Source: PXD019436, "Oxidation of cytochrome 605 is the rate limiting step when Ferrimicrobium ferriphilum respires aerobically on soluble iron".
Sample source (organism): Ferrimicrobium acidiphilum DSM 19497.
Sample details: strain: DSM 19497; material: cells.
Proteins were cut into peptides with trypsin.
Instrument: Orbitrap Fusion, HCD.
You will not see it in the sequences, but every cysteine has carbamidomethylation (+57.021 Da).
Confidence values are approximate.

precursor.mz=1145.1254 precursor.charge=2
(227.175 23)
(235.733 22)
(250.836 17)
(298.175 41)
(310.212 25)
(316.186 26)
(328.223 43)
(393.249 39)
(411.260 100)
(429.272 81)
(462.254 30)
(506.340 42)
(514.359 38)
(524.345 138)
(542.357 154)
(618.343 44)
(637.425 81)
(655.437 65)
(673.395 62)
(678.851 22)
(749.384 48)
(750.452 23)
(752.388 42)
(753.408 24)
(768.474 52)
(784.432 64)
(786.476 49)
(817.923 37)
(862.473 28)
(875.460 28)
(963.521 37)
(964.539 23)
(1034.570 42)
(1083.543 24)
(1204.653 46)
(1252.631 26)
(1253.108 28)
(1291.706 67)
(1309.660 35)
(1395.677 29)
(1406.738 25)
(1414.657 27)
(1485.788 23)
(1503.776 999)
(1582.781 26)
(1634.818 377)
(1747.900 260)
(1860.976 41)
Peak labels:
y4: 462.254
y6 +GV: 618.343
y7 +M: 749.384
y8 +I: 862.473
y9 +T: 963.521
y10 +A: 1034.570
y12 +GL: 1204.653
y13 +S: 1291.706
y14 +D: 1406.738
y15 +P: 1503.776
y15(2+): 752.388
y16 +M: 1634.818
y16(2+): 817.923
y17 +I: 1747.900
y18 +I: 1860.976
b2 +IL: 227.175
b3 +T: 328.223
b4 +T: 429.272
b5 +I: 542.357
b6 +I: 655.437
b7 +M: 786.476
y15-18: 1485.788
b3-18: 310.212
b4-18: 411.260
b5-18: 524.345
b6-18: 637.425
b7-18: 768.474
a5: 514.359
int(LTT-18): 298.175
int(LTT): 316.186
Proposed peptide: ILTTIIMPDSGLATIMGVDVTK
Confidence: 0.99
Modifications: none
Monoisotopic mass: 2288.2371 Da
Mass error: -0.4 ppm
Intensity explained: 84%
Cleavages seen: 15 of 21
Protein's organism: Ferrimicrobium acidiphilum
Observed mass: 2288.236 Da
Residues the ladder does not order: G11-L12, G17-V18, D19-K22